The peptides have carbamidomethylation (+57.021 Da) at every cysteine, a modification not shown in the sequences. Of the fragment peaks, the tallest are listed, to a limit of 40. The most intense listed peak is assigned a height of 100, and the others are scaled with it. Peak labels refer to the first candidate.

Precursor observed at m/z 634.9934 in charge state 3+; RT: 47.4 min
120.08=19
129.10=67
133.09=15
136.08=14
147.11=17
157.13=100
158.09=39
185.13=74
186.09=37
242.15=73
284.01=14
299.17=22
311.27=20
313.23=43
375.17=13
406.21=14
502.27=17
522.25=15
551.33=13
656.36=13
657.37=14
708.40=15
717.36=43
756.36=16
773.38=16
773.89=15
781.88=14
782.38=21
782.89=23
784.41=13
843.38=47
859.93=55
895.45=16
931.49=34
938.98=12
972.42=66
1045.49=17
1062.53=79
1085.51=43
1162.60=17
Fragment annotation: a2 157.13, y8 1062.53, b2 185.13, b3 242.15, y1-H2O 129.10, y15++ 859.93, y12++ 717.36, y7 931.49, y13++ 2nd isotope 782.89, y13++ isotope 782.38, imm(F) 120.08, y1 147.11, y4-NH3 502.27, y8-NH3 1045.49, y16++ 895.45, y13++ 781.88, y3 406.21, y5 656.36, y6 784.41
Putative IDs:
* LAGVEGNTVMFQHLMQK - 0.99
Modified residues: none | Theoretical neutral mass: 1901.9492 Da | Mass error: +4.8 ppm | Cleavages seen: 11 of 16 | Measured neutral mass: 1901.958 Da

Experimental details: The sample originates from Homo sapiens. Peptides were produced with trypsin as the protease. Precursor fragmentation: HCD.